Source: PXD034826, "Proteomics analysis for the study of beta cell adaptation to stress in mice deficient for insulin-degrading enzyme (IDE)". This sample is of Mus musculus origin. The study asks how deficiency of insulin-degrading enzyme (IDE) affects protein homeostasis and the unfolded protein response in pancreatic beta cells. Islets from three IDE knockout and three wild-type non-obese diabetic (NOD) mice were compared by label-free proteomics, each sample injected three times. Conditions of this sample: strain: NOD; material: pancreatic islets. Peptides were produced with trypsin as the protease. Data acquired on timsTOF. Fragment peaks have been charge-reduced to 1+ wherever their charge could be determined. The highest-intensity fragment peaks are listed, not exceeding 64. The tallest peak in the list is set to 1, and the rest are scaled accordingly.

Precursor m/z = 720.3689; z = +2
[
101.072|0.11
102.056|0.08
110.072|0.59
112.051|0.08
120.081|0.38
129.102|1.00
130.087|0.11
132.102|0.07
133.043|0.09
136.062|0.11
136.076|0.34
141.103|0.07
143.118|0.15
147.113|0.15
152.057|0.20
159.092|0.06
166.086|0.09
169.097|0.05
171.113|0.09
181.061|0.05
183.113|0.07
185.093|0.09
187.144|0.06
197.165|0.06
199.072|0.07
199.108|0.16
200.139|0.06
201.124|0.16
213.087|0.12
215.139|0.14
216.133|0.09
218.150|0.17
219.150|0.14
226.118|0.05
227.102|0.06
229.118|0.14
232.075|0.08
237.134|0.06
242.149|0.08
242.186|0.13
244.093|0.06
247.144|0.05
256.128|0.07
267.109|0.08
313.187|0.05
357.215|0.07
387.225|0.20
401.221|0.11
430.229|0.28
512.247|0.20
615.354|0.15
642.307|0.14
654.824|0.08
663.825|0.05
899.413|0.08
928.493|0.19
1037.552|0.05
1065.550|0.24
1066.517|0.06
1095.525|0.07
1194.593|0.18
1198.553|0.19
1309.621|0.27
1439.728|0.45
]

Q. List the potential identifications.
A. KLDALC(+57.02)NIHENI
How sure: 99%

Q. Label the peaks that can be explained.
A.
m/z 102.056: imm. E
m/z 110.072: imm. H
m/z 132.102: y1
m/z 133.043: imm. C(cam)
m/z 229.118: y2-NH3
m/z 242.186: b2
m/z 357.215: b3
m/z 512.247: y4
m/z 654.824: b11++
m/z 899.413: y7
m/z 928.493: b8
m/z 1037.552: a9
m/z 1065.550: b9
m/z 1194.593: b10
m/z 1198.553: y10
m/z 1439.728: p

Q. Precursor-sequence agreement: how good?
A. We calculate m/z 720.3692, so the error is -0.4 ppm.

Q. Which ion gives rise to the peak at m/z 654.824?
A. mz=654.824; ion=b11++; description=the first 11 residues (KLDALCNIHEN), charge 2+

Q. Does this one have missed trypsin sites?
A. Yes; the enzyme missed 1, after K1.